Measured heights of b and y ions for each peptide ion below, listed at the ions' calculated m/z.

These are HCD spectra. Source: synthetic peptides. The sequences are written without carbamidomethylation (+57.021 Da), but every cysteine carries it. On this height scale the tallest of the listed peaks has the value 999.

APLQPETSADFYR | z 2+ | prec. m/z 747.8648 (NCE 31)
169.097/150[b2] 175.119/27[y1]
282.181/127[b3] 338.182/14[y2]
410.240/261[b4] 485.251/89[y3]
543.249/61[y9^2] 600.278/17[y4]
607.278/13[y10^2] 636.335/7[b6]
671.315/27[y5] 712.346/54[y12^2]
737.383/2[b7] 758.347/45[y6]
859.394/70[y7] 988.437/40[y8]
1010.479/8[b10] 1085.490/999[y9]
1213.548/67[y10] 1326.632/59[y11]

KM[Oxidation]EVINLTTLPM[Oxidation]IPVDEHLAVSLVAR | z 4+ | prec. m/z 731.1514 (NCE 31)
175.119/38[y1] 246.156/27[y2]
276.138/7[b2] 309.170/9[b5^2]
345.224/23[y3] 358.227/16[y7^2]
366.191/94[b6^2] 422.733/100[b7^2]
458.309/9[y4] 473.257/77[b8^2]
483.298/14[y9^2] 504.249/57[b4]
523.781/15[b9^2] 545.341/102[y5]
547.819/56[y10^2] 588.322/529[y16^3]
605.333/44[y11^2] 617.333/85[b5]
626.017/38[y17^3] 644.409/78[y6]
703.394/538[y13^2] 715.446/148[y7]
731.376/698[b6] 759.936/149[y14^2]
828.530/84[y8] 833.453/74[y15^2]
844.460/127[b7] 881.980/999[y16^2]
938.522/52[y17^2] 945.507/41[b8]
965.589/64[y9] 989.046/30[y18^2]
1039.569/22[y19^2] 1046.555/110[b9]
1094.632/54[y10] 1159.639/81[b10]
1209.659/42[y11] 1209.675/42[y22^2]
1308.727/17[y12] 1405.780/330[y13]
1518.864/23[y14]

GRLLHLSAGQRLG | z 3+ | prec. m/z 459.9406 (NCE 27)
189.123/10[y2] 214.130/13[b2]
289.182/868[b5^2] 301.174/13[y6^2]
327.214/13[b3] 344.690/20[y7^2]
345.224/15[y3] 345.724/432[b6^2]
389.240/419[b7^2] 401.233/84[y8^2]
424.759/94[b8^2] 440.298/132[b4]
453.269/39[b9^2] 469.762/47[y9^2]
473.283/36[y4] 517.299/13[b10^2]
526.304/12[y10^2] 530.305/328[y5]
577.357/767[b5] 582.846/12[y11^2]
601.342/441[y6] 688.374/999[y7]
801.458/170[y8]